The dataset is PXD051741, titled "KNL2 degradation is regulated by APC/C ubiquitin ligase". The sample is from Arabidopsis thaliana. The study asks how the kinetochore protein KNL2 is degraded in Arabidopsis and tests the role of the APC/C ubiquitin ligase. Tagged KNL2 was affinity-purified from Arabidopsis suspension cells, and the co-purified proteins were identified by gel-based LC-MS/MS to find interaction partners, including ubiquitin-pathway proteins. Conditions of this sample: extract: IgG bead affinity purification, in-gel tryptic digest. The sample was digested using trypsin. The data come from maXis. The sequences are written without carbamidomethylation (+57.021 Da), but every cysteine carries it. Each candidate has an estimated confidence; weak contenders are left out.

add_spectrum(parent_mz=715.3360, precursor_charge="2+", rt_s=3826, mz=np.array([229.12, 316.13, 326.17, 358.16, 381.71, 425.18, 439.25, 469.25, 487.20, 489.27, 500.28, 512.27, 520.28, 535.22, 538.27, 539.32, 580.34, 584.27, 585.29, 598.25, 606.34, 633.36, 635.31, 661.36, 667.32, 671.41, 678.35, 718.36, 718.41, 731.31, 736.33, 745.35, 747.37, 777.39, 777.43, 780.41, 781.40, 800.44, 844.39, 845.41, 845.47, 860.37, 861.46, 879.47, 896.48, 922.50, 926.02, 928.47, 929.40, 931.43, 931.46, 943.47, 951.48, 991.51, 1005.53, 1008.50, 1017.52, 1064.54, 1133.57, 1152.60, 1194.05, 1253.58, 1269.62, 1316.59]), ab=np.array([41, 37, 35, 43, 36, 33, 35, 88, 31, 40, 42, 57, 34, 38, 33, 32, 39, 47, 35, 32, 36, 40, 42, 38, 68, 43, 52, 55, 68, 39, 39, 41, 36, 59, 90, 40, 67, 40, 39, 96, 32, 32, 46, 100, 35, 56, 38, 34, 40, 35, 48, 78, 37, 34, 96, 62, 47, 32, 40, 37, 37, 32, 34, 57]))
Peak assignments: 469.25 is y(3) +FFR, 584.27 is y(4) +D, 731.31 is y(5) +M[Oxidation], 844.39 is y(6) +L, 943.47 is y(7) +V, 1316.59 is y(10) +DEE, 229.12 is b(2) +LD, 358.16 is b(3) +E, 487.20 is b(4) +E, 780.41 is y(6)-CH4SO, 879.47 is y(7)-CH4SO
Top candidate: LDEEVLM[Oxidation]DFFR
Confidence: secure
Alternatives: nothing close
Elemental formula: C64H96N14O21S | Precursor mass error: -1.4 ppm | Bonds covered: 8 of 10 | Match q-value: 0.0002 | Measured neutral mass: 1428.657 Da | Residues the ladder does not order: F9-R11